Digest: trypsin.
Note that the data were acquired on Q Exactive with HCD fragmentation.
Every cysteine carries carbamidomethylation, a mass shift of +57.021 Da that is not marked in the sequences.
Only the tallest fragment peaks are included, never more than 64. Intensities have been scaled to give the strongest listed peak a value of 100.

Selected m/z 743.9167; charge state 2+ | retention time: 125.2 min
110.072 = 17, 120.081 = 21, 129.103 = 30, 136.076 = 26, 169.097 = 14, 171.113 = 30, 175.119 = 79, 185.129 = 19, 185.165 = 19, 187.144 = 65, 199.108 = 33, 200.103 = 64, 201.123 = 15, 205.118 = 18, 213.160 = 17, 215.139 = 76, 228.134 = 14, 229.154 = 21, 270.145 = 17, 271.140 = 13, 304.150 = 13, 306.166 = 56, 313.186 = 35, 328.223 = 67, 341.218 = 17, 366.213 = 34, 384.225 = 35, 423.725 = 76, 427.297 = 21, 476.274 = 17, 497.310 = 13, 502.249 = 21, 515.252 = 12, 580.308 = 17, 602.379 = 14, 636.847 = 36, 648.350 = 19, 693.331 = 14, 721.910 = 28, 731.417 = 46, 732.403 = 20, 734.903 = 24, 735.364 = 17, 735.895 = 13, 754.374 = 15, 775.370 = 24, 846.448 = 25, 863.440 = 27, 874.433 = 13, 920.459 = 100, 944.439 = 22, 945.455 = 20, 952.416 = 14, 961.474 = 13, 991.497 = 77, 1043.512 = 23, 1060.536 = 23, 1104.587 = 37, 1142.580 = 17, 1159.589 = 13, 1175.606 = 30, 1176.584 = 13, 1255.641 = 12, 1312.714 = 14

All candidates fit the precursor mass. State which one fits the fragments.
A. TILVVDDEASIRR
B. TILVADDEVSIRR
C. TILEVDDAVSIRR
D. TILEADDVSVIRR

TILVVDDEASIRR, candidate A. A count of matched b and y ions gives 14 for A, 10 for B, 8 for C and 9 for D.

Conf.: confident
Annotated peaks:
y1+: 175.119
int LV-CO: 185.165
a2+: 187.144
int SI: 201.123
int LV: 213.160
b2+: 215.139
b3+: 328.223
y6++: 366.213
y7++: 423.725
b4+: 427.297
y10++: 580.308
y5+: 602.379
y11++: 636.847
b12-NH3++: 648.350
y6+: 731.417
p-H2O++: 734.903
y7+: 846.448
y8-NH3+: 944.439
y8+: 961.474
y9+: 1060.536
y10-NH3+: 1142.580
b12+: 1312.714